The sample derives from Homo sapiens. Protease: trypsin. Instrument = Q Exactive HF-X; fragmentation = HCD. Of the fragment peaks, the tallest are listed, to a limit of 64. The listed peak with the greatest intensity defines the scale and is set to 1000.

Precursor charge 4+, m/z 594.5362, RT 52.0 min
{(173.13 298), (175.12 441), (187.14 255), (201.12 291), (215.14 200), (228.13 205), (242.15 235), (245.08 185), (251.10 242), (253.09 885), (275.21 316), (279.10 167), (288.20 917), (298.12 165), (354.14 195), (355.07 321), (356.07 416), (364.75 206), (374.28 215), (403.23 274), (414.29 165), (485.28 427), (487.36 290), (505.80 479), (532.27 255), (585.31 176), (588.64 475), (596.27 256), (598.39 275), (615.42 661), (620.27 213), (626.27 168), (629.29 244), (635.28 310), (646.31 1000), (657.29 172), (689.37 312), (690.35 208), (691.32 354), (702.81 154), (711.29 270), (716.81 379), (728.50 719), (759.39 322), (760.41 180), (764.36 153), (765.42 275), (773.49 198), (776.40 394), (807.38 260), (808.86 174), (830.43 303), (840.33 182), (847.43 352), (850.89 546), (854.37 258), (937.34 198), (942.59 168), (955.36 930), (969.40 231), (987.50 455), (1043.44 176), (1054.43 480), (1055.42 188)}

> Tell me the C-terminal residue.
Arginine, written R.

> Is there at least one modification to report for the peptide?
No reportable modification.

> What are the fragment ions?
175.12  y1 +R
288.20  y2 +L
403.23  y3 +D
532.27  y4 +E
646.31  y5 +N
759.39  y6 +L
830.43  y7 +A
620.27  b5
691.32  b6 +A
854.37  b7 +Y
969.40  b8 +D
635.28  b11(2+) +GKD
716.81  b12(2+) +Y
808.86  b14(2+) +IA
629.29  y5-17
626.27  b11-18(2+)

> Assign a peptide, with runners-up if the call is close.
GYRQDAYDGKDYIALNEDLR (confidence 99%)
Probably mixed in: DHTLEDEDVIQIVKK/3 at m/z 594.65, with b2 253.09, y2 275.21, b3 354.14, y3 374.28, y4 487.36, b5 596.27, y5 615.42, b6 711.29, y6 728.50, b7 840.33, y8 942.59, b8 955.36, b9 1054.43